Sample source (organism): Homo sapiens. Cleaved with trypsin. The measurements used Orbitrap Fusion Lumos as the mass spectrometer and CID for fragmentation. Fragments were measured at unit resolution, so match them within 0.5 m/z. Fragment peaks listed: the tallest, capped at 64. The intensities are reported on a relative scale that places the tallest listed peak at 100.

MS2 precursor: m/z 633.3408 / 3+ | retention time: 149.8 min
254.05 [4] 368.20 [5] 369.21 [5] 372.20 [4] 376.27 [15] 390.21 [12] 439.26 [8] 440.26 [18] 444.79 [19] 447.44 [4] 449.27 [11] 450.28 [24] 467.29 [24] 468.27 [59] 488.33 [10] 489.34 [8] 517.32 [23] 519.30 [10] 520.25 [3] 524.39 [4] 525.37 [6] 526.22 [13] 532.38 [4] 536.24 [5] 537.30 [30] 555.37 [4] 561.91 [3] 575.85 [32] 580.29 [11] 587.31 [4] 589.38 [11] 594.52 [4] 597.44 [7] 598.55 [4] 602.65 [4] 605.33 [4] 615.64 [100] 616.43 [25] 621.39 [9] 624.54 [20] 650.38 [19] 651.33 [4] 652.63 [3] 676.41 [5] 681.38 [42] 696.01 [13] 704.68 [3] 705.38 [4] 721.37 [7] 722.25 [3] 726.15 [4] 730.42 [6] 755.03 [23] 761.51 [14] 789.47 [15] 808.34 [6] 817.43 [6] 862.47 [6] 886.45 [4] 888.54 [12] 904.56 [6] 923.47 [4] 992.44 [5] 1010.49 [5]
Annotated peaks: 390.21: y3 | 537.30: y4 | 650.38: y5 | 721.37: y6 | 923.47: y8 | 1010.49: y9 | 555.37: y10(2+) | 605.33: b3 | 676.41: b4 | 789.47: b5 | 888.54: b6 | 444.79: b6(2+) | 488.33: b7(2+) | 589.38: b9(2+) | 681.38: b11(2+) | 755.03: b12(2+) | 862.47: b14(2+) | 372.20: y3-18 | 519.30: y4-18 | 992.44: y9-18 | 587.31: b3-18 | 580.29: b9-18(2+) | 615.64: b10-18(2+) | 761.51: a5 | 651.33: y5 isotope | 722.25: y6 isotope
Top hit: [TMT6plex]-MIMALVSDSALFNTR (0.90)
PTMs: a TMT 6/10/11-plex tag on the N-terminus; Molecular formula: C80[13C]4H141N20[15N]O24S2; Monoisotopic mass: 1897.0004 Da; Precursor mass error: +0.1 ppm; Explained intensity: 49%; Bonds covered: 10 of 14